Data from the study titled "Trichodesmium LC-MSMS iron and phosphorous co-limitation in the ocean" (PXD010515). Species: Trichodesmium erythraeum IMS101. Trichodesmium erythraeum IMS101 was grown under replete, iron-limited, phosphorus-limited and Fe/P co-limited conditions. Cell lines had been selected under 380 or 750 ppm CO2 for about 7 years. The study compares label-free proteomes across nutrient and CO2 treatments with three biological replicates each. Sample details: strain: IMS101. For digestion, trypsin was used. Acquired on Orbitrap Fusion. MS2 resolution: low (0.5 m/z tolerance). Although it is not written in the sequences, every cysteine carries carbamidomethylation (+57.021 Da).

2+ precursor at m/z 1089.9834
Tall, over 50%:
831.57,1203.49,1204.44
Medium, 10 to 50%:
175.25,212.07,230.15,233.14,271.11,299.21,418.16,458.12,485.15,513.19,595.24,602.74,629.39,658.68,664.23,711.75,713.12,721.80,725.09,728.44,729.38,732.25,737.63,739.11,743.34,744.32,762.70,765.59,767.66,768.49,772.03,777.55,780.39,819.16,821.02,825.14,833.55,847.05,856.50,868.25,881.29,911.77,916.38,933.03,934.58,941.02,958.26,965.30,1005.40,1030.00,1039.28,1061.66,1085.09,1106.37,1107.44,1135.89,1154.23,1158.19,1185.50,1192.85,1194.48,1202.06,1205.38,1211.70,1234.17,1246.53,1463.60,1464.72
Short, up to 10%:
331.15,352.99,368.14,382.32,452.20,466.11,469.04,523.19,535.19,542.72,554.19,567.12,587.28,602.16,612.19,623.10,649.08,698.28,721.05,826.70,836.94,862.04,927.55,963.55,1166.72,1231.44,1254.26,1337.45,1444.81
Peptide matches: {"TQTSPNSPYPPETDESLCR": "99%"}
Modifications: only the fixed ones; Chemical formula: C90H139N25O36S; Precursor mass error: -0.6 ppm; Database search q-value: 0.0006; Taxon: Trichodesmium erythraeum; Observed mass: 2177.952 Da
Fragment assignments:
1203.49 y10
1204.44 y10 13C
1463.60 y12
1106.37 y9
212.07 b2-18
230.15 b2
664.23 y5
1464.72 y12 13C
418.16 b4
175.25 y1
629.39 b6
535.19 y4
612.19 b6-17
698.28 b7-18
331.15 b3